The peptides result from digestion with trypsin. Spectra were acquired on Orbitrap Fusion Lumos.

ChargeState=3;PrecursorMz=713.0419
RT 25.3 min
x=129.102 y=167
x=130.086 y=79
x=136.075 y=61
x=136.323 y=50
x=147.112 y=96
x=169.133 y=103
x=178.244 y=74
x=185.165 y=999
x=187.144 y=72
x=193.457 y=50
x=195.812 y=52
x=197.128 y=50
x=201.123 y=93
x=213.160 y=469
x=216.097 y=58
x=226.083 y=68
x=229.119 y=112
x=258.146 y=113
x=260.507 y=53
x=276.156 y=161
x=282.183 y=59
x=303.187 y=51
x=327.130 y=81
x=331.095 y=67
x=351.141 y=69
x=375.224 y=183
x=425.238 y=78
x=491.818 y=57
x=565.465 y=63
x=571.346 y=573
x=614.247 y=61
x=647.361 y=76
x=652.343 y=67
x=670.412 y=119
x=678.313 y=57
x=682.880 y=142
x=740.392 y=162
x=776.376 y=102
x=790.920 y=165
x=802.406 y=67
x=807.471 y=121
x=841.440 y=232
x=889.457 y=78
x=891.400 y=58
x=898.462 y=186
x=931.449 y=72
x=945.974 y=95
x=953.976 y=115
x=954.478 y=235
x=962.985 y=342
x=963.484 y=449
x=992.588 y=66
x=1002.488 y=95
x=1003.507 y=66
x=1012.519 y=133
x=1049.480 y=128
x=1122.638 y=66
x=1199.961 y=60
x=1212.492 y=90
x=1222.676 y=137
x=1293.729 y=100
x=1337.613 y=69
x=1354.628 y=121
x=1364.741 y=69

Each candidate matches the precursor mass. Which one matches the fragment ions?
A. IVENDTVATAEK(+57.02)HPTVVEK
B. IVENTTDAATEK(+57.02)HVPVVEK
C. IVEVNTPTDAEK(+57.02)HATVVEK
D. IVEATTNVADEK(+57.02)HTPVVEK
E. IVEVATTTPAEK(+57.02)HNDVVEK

It is B, IVENTTDAATEK(+57.02)HVPVVEK.

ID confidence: high
Identified fragments:
- 129.102: y1-H2O
- 130.086: y1-NH3
- 147.112: y1
- 169.133: internal VP-CO
- 185.165: a2
- 197.128: internal VP
- 201.123: internal VE-CO
- 213.160: b2
- 216.097: internal NT
- 229.119: internal VE
- 258.146: y2-H2O
- 276.156: y2
- 375.224: y3
- 425.238: internal PVVE
- 571.346: y5
- 647.361: y11^2+
- 670.412: y6
- 682.880: y12^2+
- 740.392: y13^2+
- 790.920: y14^2+
- 807.471: y7
- 841.440: y15^2+
- 889.457: y16-H2O^2+
- 898.462: y16^2+
- 953.976: y17-H2O^2+
- 954.478: y17-NH3^2+
- 962.985: y17^2+
- 963.484: y17^2+ iso1
- 992.588: y8
- 1003.507: y18-H2O^2+
- 1012.519: y18^2+
- 1222.676: y10
- 1364.741: y12